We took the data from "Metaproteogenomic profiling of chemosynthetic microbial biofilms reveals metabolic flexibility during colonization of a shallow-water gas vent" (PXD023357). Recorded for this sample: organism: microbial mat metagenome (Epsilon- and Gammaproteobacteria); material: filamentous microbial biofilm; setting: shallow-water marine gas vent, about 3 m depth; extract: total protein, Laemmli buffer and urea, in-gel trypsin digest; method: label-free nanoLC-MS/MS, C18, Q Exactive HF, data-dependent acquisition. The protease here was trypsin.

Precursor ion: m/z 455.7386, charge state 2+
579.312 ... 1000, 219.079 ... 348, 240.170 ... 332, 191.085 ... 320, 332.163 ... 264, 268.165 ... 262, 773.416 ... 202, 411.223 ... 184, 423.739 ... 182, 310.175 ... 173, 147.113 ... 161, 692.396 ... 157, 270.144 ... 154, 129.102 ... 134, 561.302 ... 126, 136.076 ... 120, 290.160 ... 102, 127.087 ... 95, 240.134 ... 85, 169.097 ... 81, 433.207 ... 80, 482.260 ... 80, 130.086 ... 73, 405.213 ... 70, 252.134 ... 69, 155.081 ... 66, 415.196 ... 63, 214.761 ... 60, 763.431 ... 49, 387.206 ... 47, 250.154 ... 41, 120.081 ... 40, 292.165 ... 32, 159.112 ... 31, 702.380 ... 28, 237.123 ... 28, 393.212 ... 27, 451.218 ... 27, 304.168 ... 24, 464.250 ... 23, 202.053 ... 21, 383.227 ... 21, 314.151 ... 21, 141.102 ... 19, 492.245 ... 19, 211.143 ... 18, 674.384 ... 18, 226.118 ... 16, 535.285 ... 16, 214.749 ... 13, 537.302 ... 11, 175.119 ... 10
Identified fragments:
  129.10 y1-H2O
  130.09 y1-NH3
  136.08 immonium Y
  141.10 PA-CO internal
  147.11 y1
  155.08 b2-CH4SO
  169.10 PA internal
  191.09 a2
  211.14 IP internal
  219.08 b2
  252.13 PAT-H2O internal
  268.17 b3-CH4SO
  270.14 PAT internal
  290.16 y5 2+
  292.17 y2-H2O
  304.17 a3
  310.18 y2
  314.15 b3-H2O
  332.16 b3
  383.23 IPAT internal
  393.21 y3-H2O
  411.22 y3
  423.74 parent-CH4SO 2+
  433.21 PATY internal
  464.25 y4-H2O
  482.26 y4
  537.30 b6-CH4SO
  561.30 y5-H2O
  579.31 y5
  674.38 y6-H2O
  692.40 y6
  763.43 y7
Proposed sequence: M[Oxidation]AIPATYK 99%
Mods: oxidation on M1
Theoretical neutral mass: 909.4630 Da
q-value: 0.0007
Precursor neutral mass: 909.463 Da
Residues the ladder does not order: none